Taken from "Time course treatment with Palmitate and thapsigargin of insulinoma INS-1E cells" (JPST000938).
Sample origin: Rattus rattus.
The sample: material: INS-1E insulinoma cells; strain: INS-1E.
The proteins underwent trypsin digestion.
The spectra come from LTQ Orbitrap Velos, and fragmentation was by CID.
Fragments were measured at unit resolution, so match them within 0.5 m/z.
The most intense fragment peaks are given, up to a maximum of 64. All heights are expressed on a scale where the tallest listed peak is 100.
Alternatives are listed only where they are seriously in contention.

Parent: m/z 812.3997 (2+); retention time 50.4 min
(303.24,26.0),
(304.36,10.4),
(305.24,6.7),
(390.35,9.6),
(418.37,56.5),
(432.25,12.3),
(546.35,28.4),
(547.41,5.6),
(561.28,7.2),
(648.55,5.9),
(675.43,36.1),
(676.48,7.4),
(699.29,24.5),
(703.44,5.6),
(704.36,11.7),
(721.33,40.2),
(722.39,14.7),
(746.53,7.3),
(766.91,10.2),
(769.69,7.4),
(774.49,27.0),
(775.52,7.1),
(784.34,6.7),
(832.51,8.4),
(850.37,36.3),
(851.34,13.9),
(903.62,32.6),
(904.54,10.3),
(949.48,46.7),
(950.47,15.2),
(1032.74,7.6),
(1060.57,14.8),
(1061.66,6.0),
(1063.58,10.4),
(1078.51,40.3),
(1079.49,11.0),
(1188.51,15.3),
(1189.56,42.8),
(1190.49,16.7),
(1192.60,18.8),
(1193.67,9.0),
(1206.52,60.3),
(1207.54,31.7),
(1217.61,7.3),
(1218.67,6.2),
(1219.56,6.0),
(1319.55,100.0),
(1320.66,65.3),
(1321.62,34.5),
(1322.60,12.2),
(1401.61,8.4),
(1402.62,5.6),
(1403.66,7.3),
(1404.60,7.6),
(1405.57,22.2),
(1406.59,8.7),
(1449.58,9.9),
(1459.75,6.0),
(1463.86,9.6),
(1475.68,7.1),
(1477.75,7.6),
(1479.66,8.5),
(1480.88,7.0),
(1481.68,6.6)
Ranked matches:
  [iTRAQ8plex]-LQEVEC[Carbamidomethyl]EEQR, 99%
Mods: an iTRAQ 8-plex tag on the N-terminus and carbamidomethylation on C6
Molecular formula: C59[13C]7H110N19[15N]O25S
Theoretical neutral mass: 1622.7877 Da
Mass error: -1.7 ppm
Bond coverage: 9 of 9
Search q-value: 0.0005
Precursor neutral mass: 1622.785 Da
Residues the ladder does not order: none
Identified fragments: 303.24 -> y2+ | 390.35 -> a1+ | 418.37 -> b1+ | 432.25 -> y3+ | 546.35 -> b2+ | 547.41 -> b2+ M+1 | 561.28 -> y4+ | 675.43 -> b3+ | 676.48 -> b3+ M+1 | 703.44 -> y5-H2O+ | 704.36 -> y5-NH3+ | 721.33 -> y5+ | 722.39 -> y5+ M+1 | 746.53 -> a4+ | 774.49 -> b4+ | 775.52 -> b4+ M+1 | 850.37 -> y6+ | 851.34 -> y6+ M+1 | 903.62 -> b5+ | 904.54 -> b5+ M+1 | 949.48 -> y7+ | 950.47 -> y7+ M+1 | 1063.58 -> b6+ | 1078.51 -> y8+ | 1079.49 -> y8+ M+1 | 1188.51 -> y9-H2O+ | 1192.60 -> b7+ | 1193.67 -> b7+ M+1 | 1206.52 -> y9+ | 1207.54 -> y9+ M+1 | 1449.58 -> b9+